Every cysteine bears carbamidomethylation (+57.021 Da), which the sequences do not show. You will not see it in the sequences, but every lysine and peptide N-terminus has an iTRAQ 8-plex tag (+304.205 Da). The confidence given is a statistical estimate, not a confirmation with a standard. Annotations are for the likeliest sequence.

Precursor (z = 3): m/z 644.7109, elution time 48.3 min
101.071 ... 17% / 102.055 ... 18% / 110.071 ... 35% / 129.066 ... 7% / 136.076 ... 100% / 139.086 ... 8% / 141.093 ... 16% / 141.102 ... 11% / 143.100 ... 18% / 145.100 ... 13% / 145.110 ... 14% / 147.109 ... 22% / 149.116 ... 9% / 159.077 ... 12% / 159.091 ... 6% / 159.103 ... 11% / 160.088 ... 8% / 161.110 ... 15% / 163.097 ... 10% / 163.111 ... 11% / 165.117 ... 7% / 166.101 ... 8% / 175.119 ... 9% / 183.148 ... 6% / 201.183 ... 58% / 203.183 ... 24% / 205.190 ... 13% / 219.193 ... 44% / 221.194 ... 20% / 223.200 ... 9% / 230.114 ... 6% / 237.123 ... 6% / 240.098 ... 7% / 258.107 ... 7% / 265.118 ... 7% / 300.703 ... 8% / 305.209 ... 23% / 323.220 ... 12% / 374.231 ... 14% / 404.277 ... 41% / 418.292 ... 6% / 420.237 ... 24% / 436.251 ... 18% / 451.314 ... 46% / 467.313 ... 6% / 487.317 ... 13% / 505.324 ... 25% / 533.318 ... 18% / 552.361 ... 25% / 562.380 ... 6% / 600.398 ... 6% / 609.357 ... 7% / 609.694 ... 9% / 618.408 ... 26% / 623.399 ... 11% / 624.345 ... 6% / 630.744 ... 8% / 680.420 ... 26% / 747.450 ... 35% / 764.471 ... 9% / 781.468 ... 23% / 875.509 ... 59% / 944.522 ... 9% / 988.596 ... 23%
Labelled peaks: 451.314 = y_1, 552.361 = y_2, 781.468 = y_5, 944.522 = y_6, 404.277 = b_1, 505.324 = b_2, 618.408 = b_3, 747.450 = b_4, 875.509 = b_5, 988.596 = b_6, 487.317 = b_2-H2O, 600.398 = b_3-H2O, 230.114 = internal-AGT, 101.071 = Imm-Q, 102.055 = Imm-E, 136.076 = Imm-Y, 305.209 = cleaved tag
Peptide call: VTLEQLYAGTTK
ID confidence: 0.99
Runners-up: none in contention
Modifications: only the fixed ones
Elemental formula: C73[13C]14H146N20[15N]2O26
Precursor error: -4.2 ppm
Share of listed intensity explained: 44%
Bond coverage: 9 of 11
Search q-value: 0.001
Source protein: J domain-containing protein (PCOR1329_LOCUS73020, A0ABN9X381)
Protein positions: 137-148
Measured neutral mass: 1931.111 Da
Order not shown by the fragments: A8-T10

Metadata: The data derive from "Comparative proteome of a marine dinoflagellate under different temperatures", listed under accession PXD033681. Organism(s): Prorocentrum donghaiense. Enzyme used for proteolysis: trypsin. Instrument and fragmentation method: Q Exactive, HCD.